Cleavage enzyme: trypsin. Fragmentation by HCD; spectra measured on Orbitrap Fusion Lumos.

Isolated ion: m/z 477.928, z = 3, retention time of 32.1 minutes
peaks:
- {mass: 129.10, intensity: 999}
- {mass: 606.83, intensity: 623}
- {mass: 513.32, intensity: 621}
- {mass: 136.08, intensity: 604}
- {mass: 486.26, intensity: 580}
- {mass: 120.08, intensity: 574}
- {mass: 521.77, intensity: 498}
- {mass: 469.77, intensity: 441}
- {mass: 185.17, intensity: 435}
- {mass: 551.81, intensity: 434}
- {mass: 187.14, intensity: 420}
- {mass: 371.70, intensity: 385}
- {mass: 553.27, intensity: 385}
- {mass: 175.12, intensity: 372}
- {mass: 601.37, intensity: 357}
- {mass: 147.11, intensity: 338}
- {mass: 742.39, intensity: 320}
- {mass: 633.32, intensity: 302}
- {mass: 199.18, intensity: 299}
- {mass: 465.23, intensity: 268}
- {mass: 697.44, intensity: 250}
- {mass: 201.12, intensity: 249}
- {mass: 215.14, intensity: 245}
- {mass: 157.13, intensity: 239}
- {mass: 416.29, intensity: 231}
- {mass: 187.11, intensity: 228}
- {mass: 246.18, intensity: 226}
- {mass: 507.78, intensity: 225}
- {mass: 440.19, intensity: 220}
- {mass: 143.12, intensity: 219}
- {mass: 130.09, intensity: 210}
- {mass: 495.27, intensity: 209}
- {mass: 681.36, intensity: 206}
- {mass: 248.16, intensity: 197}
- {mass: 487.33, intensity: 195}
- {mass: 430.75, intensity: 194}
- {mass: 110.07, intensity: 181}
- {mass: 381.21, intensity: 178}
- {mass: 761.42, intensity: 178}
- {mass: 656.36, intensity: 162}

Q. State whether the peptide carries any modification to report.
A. No, there is none to report.

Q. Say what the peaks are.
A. y1 (175.12); y6²⁺ (381.21); y7²⁺ (430.75); y8²⁺ (495.27); y9²⁺ (551.81); y5 (633.32); y6 (761.42)

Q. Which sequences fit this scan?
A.
  ESLLEVKEESIR (99%)

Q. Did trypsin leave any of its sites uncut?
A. 1; cleavage was missed after K7.

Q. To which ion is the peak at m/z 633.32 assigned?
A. The peak at m/z 633.32 is y5: the last 5 residues (EESIR), charge 1+.

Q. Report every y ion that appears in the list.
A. y1, y5, y6, y7, y8 and y9.